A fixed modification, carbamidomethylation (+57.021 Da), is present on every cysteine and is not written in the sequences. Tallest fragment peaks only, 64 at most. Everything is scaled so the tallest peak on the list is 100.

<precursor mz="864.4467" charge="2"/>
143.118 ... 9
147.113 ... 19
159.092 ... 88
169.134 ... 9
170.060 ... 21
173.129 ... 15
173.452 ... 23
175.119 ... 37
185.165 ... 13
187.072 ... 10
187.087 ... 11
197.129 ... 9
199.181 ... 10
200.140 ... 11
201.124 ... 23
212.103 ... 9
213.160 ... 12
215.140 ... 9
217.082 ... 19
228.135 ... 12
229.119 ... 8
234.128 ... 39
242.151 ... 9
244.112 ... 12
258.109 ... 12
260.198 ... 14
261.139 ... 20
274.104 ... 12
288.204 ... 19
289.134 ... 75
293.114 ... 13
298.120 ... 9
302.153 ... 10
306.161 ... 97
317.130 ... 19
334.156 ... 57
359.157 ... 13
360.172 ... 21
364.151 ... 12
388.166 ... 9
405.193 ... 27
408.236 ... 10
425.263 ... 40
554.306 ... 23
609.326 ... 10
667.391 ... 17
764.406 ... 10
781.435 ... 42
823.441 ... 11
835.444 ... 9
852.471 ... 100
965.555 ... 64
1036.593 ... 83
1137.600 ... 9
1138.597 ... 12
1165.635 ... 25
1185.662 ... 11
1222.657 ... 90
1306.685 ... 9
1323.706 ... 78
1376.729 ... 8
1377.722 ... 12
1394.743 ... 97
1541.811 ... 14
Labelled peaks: y7 852.471 | a2 306.161 | y13 1394.743 | y11 1222.657 | imm. W 159.092 | y9 1036.593 | y12 1323.706 | y8 965.555 | b2 334.156 | y6 781.435 | y3 425.263 | y1 175.119 | b3 405.193 | y10 1165.635 | y4 554.306 | y2 288.204 | y5 667.391 | y14 1541.811 | internal-ATGE 359.157 | internal-NL 228.135 | y13-NH3 1377.722 | internal-GEA 258.109 | internal-NL-CO 200.140 | y3-NH3 408.236 | y6-NH3 764.406 | internal-GE 187.072 | y7-NH3 835.444 | y12-NH3 1306.685 | y13-H2O 1376.729
Call: WFATGEALANLEHLR
Confidence: 99%
Alternative assignments: n/a
Modified residues: none
Molecular formula: C79H118N22O22
Theoretical neutral mass: 1726.8791 Da
Bond coverage: 14 of 14
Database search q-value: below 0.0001
Protein: Metallo-beta-lactamase domain protein (HMPREF0397_1738, D5REV3)
Species: Fusobacterium nucleatum
Stretches of unproven order: none

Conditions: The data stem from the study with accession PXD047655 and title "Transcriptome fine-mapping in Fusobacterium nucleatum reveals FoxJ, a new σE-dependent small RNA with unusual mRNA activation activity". The sample comes from Fusobacterium nucleatum subsp. nucleatum ATCC 23726. Conditions of this sample: strain: ATCC 23726; material: cells; genome: NZ_CP028109.1. Enzyme: trypsin. Measured on Orbitrap Fusion (HCD).